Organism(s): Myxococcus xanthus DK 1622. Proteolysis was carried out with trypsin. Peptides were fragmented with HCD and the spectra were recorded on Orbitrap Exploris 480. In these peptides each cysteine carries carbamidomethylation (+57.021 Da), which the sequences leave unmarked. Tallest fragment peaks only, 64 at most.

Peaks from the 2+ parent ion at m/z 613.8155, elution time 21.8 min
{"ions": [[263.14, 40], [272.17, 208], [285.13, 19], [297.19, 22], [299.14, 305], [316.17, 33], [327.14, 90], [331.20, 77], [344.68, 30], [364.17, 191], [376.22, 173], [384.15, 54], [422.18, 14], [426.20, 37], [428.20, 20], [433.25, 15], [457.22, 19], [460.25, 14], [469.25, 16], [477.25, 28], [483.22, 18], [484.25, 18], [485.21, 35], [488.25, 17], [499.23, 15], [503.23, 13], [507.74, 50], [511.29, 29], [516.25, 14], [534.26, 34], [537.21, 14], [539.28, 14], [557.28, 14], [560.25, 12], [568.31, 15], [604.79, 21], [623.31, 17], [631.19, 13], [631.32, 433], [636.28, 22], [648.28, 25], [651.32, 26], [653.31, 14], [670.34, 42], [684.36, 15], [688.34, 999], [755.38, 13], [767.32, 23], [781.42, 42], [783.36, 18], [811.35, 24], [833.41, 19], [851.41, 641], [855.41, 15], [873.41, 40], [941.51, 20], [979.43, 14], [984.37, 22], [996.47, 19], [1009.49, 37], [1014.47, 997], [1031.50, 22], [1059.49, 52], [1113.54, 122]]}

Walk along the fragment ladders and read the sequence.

Precursor record: m/z 613.8155 | charge 2+ | neutral mass 1225.616 Da.

y ions in order from the C-terminus, measured from water plus a proton (19.018):
y ion 364.17: +345.15 = a gap, left open
y ion 477.25: +113.08 = L/I
y ion 534.26: +57.01 = G
y ion 631.32: +97.06 = P
y ion 688.34: +57.02 = G
y ion 851.41: +163.07 = Y
y ion 1014.47: +163.06 = Y
y ion 1113.54: +99.07 = V
Step from the final y ion to the whole peptide (MH+): 113.08 = L/I

b ladder (N-terminus first), start = proton (1.007):
b ion 376.22: +375.21 = a gap, left open
b ion 539.28: +163.06 = Y

Reading, N- to C-terminus: LVYYGPGL[gap 345.15] (unresolved stretches are given as masses). L stands for leucine or isoleucine, which have the same mass.

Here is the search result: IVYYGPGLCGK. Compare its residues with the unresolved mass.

Gap 345.15 -> C(cam)GK (345.147)
The peptide's calculated mass is 1225.617 Da.

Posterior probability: 0.99
What each peak is: 364.17 y3 +CGK | 477.25 y4 +L | 534.26 y5 +G | 631.32 y6 +P | 316.17 y6^2 | 688.34 y7 +G | 344.68 y7^2 | 851.41 y8 +Y | 426.20 y8^2 | 1014.47 y9 +Y | 507.74 y9^2 | 1113.54 y10 +V | 376.22 b3 +IVY | 539.28 b4 +Y | 499.23 y9-NH3^2 | 511.29 a4 | 263.14 internal-VY | 299.14 internal-YY-CO | 327.14 internal-YY | 384.15 internal-YYG | 428.20 internal-PGLC | 485.21 internal-PGLCG